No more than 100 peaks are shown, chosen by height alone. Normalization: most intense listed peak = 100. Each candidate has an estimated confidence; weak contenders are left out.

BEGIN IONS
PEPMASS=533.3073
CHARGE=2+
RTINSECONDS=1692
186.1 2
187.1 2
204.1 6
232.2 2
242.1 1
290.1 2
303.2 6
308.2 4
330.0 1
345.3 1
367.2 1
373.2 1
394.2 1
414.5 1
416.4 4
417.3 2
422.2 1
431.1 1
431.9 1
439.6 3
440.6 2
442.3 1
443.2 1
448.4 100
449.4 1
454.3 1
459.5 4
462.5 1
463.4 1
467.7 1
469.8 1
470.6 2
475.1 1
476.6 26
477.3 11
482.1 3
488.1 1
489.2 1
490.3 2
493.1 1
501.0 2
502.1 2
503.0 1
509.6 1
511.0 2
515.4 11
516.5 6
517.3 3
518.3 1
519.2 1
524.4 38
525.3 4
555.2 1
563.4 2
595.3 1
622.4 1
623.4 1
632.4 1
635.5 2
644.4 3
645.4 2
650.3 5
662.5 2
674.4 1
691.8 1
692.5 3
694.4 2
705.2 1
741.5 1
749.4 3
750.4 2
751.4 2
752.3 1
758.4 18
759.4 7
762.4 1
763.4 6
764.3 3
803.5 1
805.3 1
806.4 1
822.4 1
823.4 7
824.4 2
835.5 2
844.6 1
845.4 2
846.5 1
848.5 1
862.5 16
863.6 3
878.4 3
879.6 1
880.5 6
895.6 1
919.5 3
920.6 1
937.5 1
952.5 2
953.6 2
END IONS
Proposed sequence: IGHNDILVGK (secure)
Elemental formula: C47H80N14O14
Monoisotopic mass: 1064.5978 Da
Precursor mass error: +2.1 ppm
Explained intensity: 63%
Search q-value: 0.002
Observed mass: 1064.600 Da
Residues the ladder does not order: D5-I6
Peak annotations: y2-H2O at 186.1; y2 at 204.1; y3 at 303.2; b3 at 308.2; y4 at 416.4; y8²⁺ at 448.4; y9²⁺ at 476.6; parent-H2O²⁺ at 524.4; y6 at 644.4; b6 at 650.3; y7 at 758.4; y7 iso1 at 759.4; b7 at 763.4; b7 iso1 at 764.3; b8 at 862.5; b8 iso1 at 863.6; y8-NH3 at 878.4; y8-NH3 iso1 at 879.6; b9 at 919.5; b9 iso1 at 920.6; y9 at 952.5

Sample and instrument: Derived from Granulicella sp. The study tests how manganese, the trace element that best enhanced growth, changes the cytosolic proteome of two Acidobacteria strains (Granulicella sp. 5B5 and WH15) isolated from decaying wood. Cultures grown in PSYL5 medium with MnCl2 or without trace elements were harvested at day 4 in triplicate, and protein lanes were cut into gel slices for LC-MS/MS. Sample details: strain: WH15; genome: CP042596; material: cells (cytosolic protein extract); time: day 4 of growth; medium: PSYL5 medium. enzyme=trypsin. The instrument was LTQ Orbitrap Velos, and the fragmentation method was CID. Expect fragment mass errors of up to 0.5 m/z.